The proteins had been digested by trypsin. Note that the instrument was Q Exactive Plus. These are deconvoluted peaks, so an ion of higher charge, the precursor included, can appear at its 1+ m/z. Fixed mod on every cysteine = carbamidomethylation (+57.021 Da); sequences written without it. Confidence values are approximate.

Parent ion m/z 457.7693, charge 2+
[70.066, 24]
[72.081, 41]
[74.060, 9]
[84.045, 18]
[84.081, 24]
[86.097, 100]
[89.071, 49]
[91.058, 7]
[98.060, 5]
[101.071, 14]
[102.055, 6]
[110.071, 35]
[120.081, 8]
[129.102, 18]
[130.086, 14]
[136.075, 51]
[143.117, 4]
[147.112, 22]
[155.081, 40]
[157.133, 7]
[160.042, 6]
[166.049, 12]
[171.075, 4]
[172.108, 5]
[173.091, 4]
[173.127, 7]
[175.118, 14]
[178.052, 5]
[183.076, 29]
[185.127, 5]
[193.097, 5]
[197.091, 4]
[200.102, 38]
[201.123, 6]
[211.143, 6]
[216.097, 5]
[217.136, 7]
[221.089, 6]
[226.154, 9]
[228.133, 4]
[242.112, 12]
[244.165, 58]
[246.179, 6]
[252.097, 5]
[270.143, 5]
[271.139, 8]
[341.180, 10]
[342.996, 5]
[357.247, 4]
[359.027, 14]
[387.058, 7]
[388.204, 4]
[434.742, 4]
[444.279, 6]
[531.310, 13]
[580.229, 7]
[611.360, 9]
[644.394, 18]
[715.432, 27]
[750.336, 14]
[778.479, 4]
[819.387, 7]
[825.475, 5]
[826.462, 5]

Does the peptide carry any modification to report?
No modifications to list.

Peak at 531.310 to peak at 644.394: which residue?
Measured gap 113.084 versus residue mass 113.084: a match to leucine or isoleucine (L/I).

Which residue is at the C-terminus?
Lysine, written K.

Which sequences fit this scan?
AQALSSLPK
Estimated confidence: firm

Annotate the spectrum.
| m/z | ion |
|---|---|
| 70.066 | imm. P |
| 84.045 | imm. Q-NH3 |
| 84.081 | imm. K-NH3 |
| 86.097 | imm. L/I |
| 101.071 | imm. Q |
| 129.102 | y1-H2O |
| 130.086 | y1-NH3 |
| 147.112 | y1 |
| 157.133 | internal AL-CO |
| 172.108 | a2 |
| 173.127 | internal LS-CO |
| 183.076 | b2-NH3 |
| 185.127 | internal AL |
| 200.102 | b2 |
| 201.123 | internal LS |
| 211.143 | internal LP |
| 226.154 | y2-H2O |
| 244.165 | y2 |
| 271.139 | b3 |
| 357.247 | y3 |
| 444.279 | y4 |
| 531.310 | y5 |
| 644.394 | y6 |
| 715.432 | y7 |
| 825.475 | y8-H2O |
| 826.462 | y8-NH3 |

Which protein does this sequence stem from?
Chaperonin containing TCP1 subunit 8-like 1 (Cct8l1, Q80YT3), residues 450 to 458.

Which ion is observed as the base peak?
It is imm. L/I at m/z 86.097: the immonium ion of leucine or isoleucine.